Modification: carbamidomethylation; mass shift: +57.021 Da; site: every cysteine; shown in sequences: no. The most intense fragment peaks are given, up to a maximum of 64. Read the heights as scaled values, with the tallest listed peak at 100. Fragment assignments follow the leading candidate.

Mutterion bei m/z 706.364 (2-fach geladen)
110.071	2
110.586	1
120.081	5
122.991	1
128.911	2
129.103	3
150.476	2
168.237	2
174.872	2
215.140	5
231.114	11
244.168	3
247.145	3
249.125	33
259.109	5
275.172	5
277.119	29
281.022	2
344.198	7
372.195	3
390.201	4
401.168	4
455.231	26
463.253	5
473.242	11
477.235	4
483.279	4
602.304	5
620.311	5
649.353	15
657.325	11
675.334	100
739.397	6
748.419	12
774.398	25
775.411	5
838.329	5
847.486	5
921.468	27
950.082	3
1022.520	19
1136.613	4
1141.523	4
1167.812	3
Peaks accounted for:
ion	m/z
Imm-F	120.081
y1-H2O	129.103
int LT	215.140
int FV	247.145
a2	249.125
b2-H2O	259.109
y2	275.172
b2	277.119
int FVP	344.198
b3-H2O	372.195
b3	390.201
int PTSD	401.168
b4-H2O	473.242
y4	477.235
b5-H2O	620.311
y6-H2O	657.325
y6	675.334
y7	774.398
y8	921.468
b9	1022.520
Best match: EFLTFVPTSDQK
Probability correct: 99%
Could also be: none in contention
PTMs: none; Calculated mass: 1410.7031 Da; Share of listed intensity explained: 70%; Backbone bonds with an ion: 8 of 11; From protein: Protein-arginine deiminase type-1 (PADI1, Q9ULC6); Residues: 475-486; Observed mass: 1410.713 Da; Order not fixed by the main ion series: E1-F2, P7-T8, Q11-K12

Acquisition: Sample: Homo sapiens. Fragmentation mode: HCD.